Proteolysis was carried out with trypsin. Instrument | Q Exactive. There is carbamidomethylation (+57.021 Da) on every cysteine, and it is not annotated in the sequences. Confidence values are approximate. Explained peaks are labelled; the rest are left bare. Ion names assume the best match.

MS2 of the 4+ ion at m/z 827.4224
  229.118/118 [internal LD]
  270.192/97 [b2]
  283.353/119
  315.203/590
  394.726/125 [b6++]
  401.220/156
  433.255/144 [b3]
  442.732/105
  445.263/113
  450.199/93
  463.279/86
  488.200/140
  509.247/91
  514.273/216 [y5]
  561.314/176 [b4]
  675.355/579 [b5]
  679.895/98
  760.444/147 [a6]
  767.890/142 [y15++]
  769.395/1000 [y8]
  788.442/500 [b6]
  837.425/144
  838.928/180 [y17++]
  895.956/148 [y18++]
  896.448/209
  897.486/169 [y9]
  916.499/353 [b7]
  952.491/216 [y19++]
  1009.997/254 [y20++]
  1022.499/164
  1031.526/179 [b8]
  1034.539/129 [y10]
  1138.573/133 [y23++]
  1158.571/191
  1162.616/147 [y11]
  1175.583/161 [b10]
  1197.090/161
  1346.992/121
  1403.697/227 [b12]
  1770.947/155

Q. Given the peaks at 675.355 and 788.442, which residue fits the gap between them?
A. The peaks are 113.087 apart, matching leucine or isoleucine (L/I) with residue mass 113.084.

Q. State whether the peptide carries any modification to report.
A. No modification to report.

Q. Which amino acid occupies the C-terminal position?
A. Arginine, i.e. R.

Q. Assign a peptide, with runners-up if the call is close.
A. RIYQNIQDGSLDLNAAESGVQHKPSAPQGGR
Confidence: 0.99
Alternative assignments: none close

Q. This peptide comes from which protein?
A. Ras-related protein Rab-14 (LOC127360064, A0A8P4KE37), residues 171 to 201.

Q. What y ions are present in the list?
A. y5, y8, y9, y10, y11, y15, y17, y18, y19, y20 and y23.